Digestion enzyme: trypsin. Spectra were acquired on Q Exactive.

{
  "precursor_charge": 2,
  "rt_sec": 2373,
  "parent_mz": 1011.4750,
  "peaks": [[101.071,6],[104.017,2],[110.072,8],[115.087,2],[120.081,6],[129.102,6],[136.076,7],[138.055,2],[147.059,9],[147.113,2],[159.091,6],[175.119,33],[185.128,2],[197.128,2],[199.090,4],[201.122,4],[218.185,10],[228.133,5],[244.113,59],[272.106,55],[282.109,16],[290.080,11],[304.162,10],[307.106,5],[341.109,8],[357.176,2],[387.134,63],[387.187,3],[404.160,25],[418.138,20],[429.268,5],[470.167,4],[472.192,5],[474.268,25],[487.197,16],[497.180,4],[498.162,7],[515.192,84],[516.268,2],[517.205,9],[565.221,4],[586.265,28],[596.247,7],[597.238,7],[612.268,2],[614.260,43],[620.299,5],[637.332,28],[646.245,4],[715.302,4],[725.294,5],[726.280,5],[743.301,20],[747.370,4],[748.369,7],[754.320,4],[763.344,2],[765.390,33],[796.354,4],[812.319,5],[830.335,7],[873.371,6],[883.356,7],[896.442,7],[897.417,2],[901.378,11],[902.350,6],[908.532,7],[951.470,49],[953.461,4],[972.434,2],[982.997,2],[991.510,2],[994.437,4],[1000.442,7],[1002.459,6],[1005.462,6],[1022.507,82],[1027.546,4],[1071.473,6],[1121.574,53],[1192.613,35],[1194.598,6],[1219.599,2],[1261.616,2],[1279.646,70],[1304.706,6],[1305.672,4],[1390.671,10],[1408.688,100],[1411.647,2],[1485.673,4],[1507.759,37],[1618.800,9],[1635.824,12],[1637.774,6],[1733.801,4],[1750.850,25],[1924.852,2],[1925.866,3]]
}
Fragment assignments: {"101.071": "Q immonium", "136.076": "Y immonium", "159.091": "W immonium", "175.119": "y1", "228.133": "internal-QV", "244.113": "a2", "272.106": "b2", "290.080": "internal-C(pam)D", "304.162": "y2", "357.176": "internal-QVE", "387.134": "b3", "387.187": "internal-VESA", "418.138": "internal-C(pam)DQ", "474.268": "y4", "487.197": "a4", "497.180": "b4-H2O", "498.162": "b4-NH3", "515.192": "b4", "517.205": "internal-C(pam)DQV", "586.265": "a5", "596.247": "b5-H2O", "597.238": "b5-NH3", "614.260": "b5", "620.299": "y5-NH3", "637.332": "y5", "725.294": "b6-H2O", "726.280": "b6-NH3", "743.301": "b6", "748.369": "y6-NH3", "765.390": "y6", "812.319": "b7-H2O", "830.335": "b7", "883.356": "b8-H2O", "901.378": "b8", "951.470": "y7", "1000.442": "b9", "1022.507": "y8", "1071.473": "b10", "1121.574": "y9", "1192.613": "y10", "1279.646": "y11", "1390.671": "y12-H2O", "1408.688": "y12", "1507.759": "y13", "1618.800": "y14-NH3", "1635.824": "y14", "1733.801": "y15-NH3", "1750.850": "y15"}
Sequences that fit:
  PC(pam)DQVESAVAWQYGIER - confident
Modified residues: propionamide on C2; Intensity explained: 82%; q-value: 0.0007; Observed mass: 2020.935 Da